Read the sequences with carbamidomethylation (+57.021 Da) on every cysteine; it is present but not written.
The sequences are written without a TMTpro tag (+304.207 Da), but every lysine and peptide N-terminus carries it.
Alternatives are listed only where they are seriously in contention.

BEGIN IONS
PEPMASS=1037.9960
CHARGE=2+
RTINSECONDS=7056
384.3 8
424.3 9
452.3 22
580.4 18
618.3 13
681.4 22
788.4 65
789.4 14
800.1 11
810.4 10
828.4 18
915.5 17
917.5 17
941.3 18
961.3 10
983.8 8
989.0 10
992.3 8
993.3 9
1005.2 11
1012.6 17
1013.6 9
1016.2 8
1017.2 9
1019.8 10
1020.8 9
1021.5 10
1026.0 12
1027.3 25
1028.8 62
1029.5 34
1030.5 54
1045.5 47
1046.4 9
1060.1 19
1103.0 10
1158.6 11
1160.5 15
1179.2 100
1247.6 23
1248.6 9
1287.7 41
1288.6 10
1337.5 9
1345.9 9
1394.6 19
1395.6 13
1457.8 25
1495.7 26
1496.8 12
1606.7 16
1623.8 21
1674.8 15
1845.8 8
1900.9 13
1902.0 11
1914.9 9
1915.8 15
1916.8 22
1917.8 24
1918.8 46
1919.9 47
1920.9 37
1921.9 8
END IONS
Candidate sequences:
  FQTFSDQEGLGCPER (prob. 0.99)
Modifications: only the fixed ones | Elemental formula: C83[13C]7H136N22[15N]2O30S | Mass error: +1.2 ppm | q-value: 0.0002 | Residues the ladder does not order: G9-L10, G11-C12, P13-E14
Assignments:
y5	618.3
y7	788.4
y8	917.5
y9	1045.5
y10	1160.5
y11	1247.6
y12	1394.6
y13	1495.7
y14	1623.8
b1	452.3
b2	580.4
b3	681.4
b4	828.4
b5	915.5
b6	1030.5
b7	1158.6
b8	1287.7
b10	1457.8
b12	1674.8
b14	1900.9
y3-NH3	384.3
y14-NH3	1606.7
b4-H2O	810.4
b6-H2O	1012.6
a1	424.3
precursor-H2O(2+)	1028.8
y7+i	789.4
y9+i	1046.4
y11+i	1248.6
b8+i	1288.6
y12+i	1395.6
y13+i	1496.8
b14+i	1902.0

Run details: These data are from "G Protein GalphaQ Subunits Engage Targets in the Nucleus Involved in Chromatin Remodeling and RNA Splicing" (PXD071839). The analysed material came from Homo sapiens. Sample conditions: strain: HEK293A; material: cells; extract: streptavidin pulldown of biotinylated proteins; multiplexed conditions: Galphaq(Q209L)-TurboID, Galphaq(wild type)-TurboID, TurboID-CaaX control. Cleaved with trypsin. Spectra were acquired by CID fragmentation; the instrument was Orbitrap Fusion. MS2 resolution: low (0.5 m/z tolerance).